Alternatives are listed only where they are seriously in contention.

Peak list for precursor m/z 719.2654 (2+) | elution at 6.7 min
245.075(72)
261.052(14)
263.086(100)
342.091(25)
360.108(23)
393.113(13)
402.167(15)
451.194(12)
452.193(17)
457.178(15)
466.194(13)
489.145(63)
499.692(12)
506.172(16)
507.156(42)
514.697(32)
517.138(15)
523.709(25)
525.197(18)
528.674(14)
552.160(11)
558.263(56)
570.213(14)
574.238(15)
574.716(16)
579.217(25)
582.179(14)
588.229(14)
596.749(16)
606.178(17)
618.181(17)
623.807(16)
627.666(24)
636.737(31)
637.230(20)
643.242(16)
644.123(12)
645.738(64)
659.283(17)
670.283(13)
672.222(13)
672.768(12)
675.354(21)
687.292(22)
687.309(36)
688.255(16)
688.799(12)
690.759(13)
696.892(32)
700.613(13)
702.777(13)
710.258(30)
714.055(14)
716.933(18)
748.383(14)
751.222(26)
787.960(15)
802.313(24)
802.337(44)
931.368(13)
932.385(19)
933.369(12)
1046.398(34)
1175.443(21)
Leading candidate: GSRQEEDEDEDE (0.99)
Modified residues: none
Chemical formula: C53H80N16O31
Theoretical neutral mass: 1436.5175 Da
Precursor error: -0.9 ppm
Explained intensity: 56%
Order taken from the database: S2-E5
Peak labels: y2 (263.086), y2-H2O (245.075), b11^2 (645.738), y4-H2O (489.145), b5 (558.263), b7 (802.337), y4 (507.156), b6 (687.309), b9 (1046.398), b9-H2O^2 (514.697), b11-H2O^2 (636.737), precursor-H2O^2 (710.258), y6 (751.222), b9^2 (523.709), b10-H2O^2 (579.217), b10 (1175.443), b11-NH3^2 (637.230), y5-H2O (618.181), b8-H2O^2 (457.178), b10^2 (588.229), b8^2 (466.194), b6-NH3 (670.283), b8 (931.368), y11^2 (690.759)

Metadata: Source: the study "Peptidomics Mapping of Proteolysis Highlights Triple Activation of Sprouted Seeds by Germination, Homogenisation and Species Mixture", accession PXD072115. The experiment used timsTOF Pro as its mass spectrometer.